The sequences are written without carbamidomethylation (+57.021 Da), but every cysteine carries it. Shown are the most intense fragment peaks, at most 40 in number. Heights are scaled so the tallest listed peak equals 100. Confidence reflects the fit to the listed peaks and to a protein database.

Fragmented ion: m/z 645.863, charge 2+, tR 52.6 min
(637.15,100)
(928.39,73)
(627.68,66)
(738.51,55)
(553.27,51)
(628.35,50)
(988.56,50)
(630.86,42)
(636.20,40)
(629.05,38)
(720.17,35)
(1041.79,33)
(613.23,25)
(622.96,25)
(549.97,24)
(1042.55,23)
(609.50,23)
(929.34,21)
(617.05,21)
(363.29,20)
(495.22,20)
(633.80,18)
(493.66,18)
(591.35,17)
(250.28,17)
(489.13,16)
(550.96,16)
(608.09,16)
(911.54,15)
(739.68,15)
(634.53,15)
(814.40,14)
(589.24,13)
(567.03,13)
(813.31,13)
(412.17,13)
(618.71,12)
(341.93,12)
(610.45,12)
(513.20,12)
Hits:
1) SSQHLFLDLPK(+6.02) (prob. 99%)
Formula: C53[13C]6H93N15O17; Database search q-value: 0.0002; Observed mass: 1289.711 Da; Residues the ladder does not order: S1-Q3, H4-L5, P10-K11
Fragment ions: 250.28 is y2+ | 363.29 is y3+ | 412.17 is a4+ | 549.97 is y9-H2O++ | 553.27 is b5+ | 591.35 is y5+ | 637.15 is precursor-H2O++ | 738.51 is y6+ | 739.68 is y6+ M+1 | 813.31 is b7+ | 928.39 is b8+ | 929.34 is b8+ M+1 | 988.56 is y8+

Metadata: The sample is from Mus musculus. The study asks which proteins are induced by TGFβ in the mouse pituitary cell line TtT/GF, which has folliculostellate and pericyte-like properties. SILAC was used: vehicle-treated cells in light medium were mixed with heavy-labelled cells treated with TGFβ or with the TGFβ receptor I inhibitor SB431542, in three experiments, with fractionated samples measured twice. Sample conditions: strain: TtT/GF; material: cultured cells; silac mix: vehicle (light) and TGFβ (heavy); fraction: fraction 14. The proteins had been digested by trypsin. The peptides were measured on LTQ Orbitrap. Expect fragment mass errors of up to 0.5 m/z.